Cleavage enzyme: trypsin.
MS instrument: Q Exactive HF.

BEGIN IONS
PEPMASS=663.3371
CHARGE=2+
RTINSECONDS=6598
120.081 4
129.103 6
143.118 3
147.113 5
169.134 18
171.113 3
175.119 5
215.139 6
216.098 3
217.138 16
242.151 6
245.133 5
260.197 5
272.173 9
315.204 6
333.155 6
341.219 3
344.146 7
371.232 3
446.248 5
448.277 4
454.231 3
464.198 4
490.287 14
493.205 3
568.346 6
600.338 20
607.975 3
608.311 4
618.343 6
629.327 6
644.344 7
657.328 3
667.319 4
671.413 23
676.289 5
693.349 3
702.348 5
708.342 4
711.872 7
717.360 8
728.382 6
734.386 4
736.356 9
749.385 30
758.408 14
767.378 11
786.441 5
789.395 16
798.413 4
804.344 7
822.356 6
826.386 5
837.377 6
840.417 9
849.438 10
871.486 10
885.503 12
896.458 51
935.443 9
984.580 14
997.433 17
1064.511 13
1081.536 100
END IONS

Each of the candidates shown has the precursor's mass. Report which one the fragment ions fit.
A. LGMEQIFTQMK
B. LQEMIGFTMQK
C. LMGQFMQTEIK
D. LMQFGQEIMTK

Result: C, LMGQFMQTEIK. Counting the matched b and y ions gives 2 for A, 2 for B, 8 for C and 4 for D.

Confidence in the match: 0.99
Ion assignments:
1081.54  y9
896.46  y7
749.39  y6
600.34  y5-H2O
217.14  a2
490.29  y4
1064.51  y9-NH3
618.34  y5
333.16  internal GQF
129.10  y1-H2O
260.20  y2
147.11  y1
245.13  b2
464.20  internal MGQF
120.08  imm. F
371.23  y3-H2O